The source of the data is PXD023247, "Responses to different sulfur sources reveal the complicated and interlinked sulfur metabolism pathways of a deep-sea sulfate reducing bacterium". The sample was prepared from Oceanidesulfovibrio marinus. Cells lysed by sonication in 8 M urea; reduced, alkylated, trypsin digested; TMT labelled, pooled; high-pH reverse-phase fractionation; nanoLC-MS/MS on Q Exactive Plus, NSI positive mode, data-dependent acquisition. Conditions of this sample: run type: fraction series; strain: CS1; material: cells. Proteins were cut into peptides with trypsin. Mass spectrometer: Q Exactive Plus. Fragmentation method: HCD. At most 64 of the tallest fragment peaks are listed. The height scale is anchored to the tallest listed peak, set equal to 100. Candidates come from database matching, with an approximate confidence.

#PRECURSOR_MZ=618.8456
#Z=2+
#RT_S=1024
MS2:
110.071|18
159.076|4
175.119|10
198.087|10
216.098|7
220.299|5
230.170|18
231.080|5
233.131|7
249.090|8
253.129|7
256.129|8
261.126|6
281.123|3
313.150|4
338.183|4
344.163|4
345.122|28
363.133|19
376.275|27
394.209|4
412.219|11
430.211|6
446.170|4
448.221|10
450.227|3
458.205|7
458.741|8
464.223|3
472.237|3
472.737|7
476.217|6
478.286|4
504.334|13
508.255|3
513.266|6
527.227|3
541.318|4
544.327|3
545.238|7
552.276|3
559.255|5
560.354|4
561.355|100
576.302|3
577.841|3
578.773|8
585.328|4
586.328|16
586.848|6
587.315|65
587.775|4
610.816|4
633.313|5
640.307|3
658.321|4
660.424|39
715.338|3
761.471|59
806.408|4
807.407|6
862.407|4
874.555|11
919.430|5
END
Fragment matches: 376.28 y1 +K[TMT6plex], 504.33 y2 +Q, 561.36 y3 +G, 660.42 y4 +V, 761.47 y5 +T, 874.56 y6 +I, 216.10 b3 +GGT, 363.13 b4 +M[Oxidation], 476.22 b5 +I, 544.33 y3-NH3, 198.09 b3-H2O, 345.12 b4-H2O, 412.22 b5-CH4SO, 458.21 b5-H2O, 513.27 b6-CH4SO, 559.26 b6-H2O, 658.32 b7-H2O, 715.34 b8-H2O, 448.22 a5, 586.85 prec-CH4SO^2, 159.08 int GT, 231.08 int TM[Oxidation]-H2O, 233.13 int M[Oxidation]I-CO, 249.09 int TM[Oxidation], 261.13 int M[Oxidation]I, 230.17 cleaved tag
Sequence: GGTM[Oxidation]ITVGQK[TMT6plex]
Confidence: 99%
Mass error: +1.6 ppm | Bonds covered: 7 of 9 | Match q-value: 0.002 | Source protein: Alkyl hydroperoxide reductase C (DQK91_16965, A0A6P1ZCI2) | Protein positions: 36-45